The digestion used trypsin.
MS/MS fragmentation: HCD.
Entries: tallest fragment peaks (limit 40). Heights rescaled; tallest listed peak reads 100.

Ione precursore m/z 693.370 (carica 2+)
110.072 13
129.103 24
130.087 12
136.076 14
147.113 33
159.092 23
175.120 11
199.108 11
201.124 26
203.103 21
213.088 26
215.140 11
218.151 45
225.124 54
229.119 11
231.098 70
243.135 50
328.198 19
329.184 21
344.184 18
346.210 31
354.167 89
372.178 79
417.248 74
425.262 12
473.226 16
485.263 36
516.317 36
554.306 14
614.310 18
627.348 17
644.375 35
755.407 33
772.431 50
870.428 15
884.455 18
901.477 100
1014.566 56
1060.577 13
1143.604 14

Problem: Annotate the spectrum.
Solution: 147.113 (y1 +K), 218.151 (y2 +A), 346.210 (y3 +Q), 417.248 (y4 +A), 516.317 (y5 +V), 644.375 (y6 +Q), 772.431 (y7 +Q), 901.477 (y8 +E), 1014.566 (y9 +L), 1143.604 (y10 +E), 243.135 (b2 +[Acetyl]-VT), 372.178 (b3 +E), 485.263 (b4 +L), 614.310 (b5 +E), 870.428 (b7 +QQ), 129.103 (y1-H2O), 130.087 (y1-NH3), 201.124 (y2-NH3), 328.198 (y3-H2O), 329.184 (y3-NH3), 627.348 (y6-NH3), 755.407 (y7-NH3), 884.455 (y8-NH3), 225.124 (b2-H2O), 354.167 (b3-H2O), 215.140 (a2), 344.184 (a3), 203.103 (internal TE-CO), 213.088 (internal TE-H2O), 231.098 (internal TE), 473.226 (internal TELE)

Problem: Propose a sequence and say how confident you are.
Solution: [Acetyl]-VTELEQQVAQAK
Match probability: 0.99